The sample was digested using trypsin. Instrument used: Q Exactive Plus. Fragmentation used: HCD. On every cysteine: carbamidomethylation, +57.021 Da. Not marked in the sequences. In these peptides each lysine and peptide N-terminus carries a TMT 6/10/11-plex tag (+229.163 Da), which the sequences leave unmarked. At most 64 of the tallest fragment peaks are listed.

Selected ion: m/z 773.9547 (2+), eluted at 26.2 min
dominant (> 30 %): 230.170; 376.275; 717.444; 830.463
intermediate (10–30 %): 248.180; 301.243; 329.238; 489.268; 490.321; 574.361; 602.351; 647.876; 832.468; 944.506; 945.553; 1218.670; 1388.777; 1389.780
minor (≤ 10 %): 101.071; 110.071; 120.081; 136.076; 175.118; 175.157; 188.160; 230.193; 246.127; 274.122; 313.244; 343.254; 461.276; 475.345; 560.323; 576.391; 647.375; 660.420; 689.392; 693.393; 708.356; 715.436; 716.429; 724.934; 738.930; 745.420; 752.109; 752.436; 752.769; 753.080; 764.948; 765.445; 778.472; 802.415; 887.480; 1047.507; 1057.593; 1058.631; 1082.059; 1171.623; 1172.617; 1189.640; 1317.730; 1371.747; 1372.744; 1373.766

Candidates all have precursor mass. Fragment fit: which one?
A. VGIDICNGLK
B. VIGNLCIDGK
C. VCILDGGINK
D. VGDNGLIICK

Option C: VCILDGGINK.

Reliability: 0.99
Fragment assignments: 230.170 is whole tag; 246.127 is int(CI-CO); 274.122 is int(CI); 301.243 is a(1)+; 329.238 is b(1)+; 376.275 is y(1)+; 461.276 is a(2)+; 489.268 is b(2)+; 490.321 is y(2)+; 574.361 is a(3)+; 602.351 is b(3)+; 660.420 is y(4)+; 715.436 is b(4)+; 717.444 is y(5)+; 764.948 is precursor-H2O++; 765.445 is precursor-NH3++; 830.463 is b(5)+; 832.468 is y(6)+; 887.480 is b(6)+; 944.506 is b(7)+; 945.553 is y(7)+; 1057.593 is b(8)+; 1058.631 is y(8)+; 1171.623 is b(9)+; 1218.670 is y(9)+